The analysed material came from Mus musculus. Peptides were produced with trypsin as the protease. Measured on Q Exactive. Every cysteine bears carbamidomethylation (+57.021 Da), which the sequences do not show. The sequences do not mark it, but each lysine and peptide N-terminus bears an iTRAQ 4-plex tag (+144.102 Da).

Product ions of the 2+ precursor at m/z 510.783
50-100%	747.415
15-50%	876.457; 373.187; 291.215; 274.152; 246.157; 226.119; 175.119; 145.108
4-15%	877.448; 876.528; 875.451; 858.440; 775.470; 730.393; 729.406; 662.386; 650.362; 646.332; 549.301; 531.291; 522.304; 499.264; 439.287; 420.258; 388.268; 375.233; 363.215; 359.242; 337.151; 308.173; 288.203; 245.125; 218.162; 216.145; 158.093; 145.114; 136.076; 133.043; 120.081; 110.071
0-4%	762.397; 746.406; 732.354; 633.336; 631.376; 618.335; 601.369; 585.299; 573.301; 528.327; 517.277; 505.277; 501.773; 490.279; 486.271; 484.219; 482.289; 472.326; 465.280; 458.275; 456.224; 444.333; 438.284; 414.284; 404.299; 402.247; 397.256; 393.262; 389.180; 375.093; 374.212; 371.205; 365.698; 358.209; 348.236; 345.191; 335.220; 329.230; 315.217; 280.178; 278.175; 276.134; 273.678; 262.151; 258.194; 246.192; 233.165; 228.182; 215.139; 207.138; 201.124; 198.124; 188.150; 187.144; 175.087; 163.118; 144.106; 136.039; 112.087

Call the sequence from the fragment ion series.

Precursor (2+) at m/z 510.783: neutral mass 1019.551 Da.

y series (read from the C-terminus; start 19.018, water plus a proton):
y1 175.119: +156.101 = R
y2 262.151: +87.032 = S
y3 375.233: +113.082 = L/I
y4 522.304: +147.071 = F
y5 650.362: +128.058 = Q
y6 747.415: +97.053 = P
Step from the final y ion to the whole peptide (MH+): 273.14 = E with the terminal +144.10

b ladder, read from the N-terminal end, beginning with a proton (1.007):
b1 274.152: +273.145 = E with the terminal +144.10
b2 371.205: +97.053 = P
b3 499.264: +128.059 = Q
b4 646.332: +147.068 = F
Between the last b ion and the whole peptide (MH+ - H2O): 356.22 = an unassigned stretch

The matched peptide reads EPQFISR and has a calculated mass of 1019.552 Da. The masses do not tell L from I, so that choice is not read from the ladders.

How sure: firm
What each peak is: 112.09 [immonium R-NH3], 120.08 [immonium F], 145.11 [cleaved tag], 158.09 [y1-NH3], 175.12 [y1], 198.12 [int PQ-CO], 201.12 [int IS], 226.12 [int PQ], 245.13 [y2-NH3], 246.16 [a1], 262.15 [y2], 274.15 [b1], 276.13 [int QF], 358.21 [y3-NH3], 365.70 [y6-NH3++], 371.21 [b2], 373.19 [int PQF], 374.21 [y6++], 375.23 [y3], 486.27 [int PQFI], 499.26 [b3], 501.77 [prec-H2O++], 505.28 [y4-NH3], 522.30 [y4], 573.30 [int PQFIS], 618.34 [a4], 633.34 [y5-NH3], 646.33 [b4], 650.36 [y5], 729.41 [y6-H2O], 730.39 [y6-NH3], 747.42 [y6]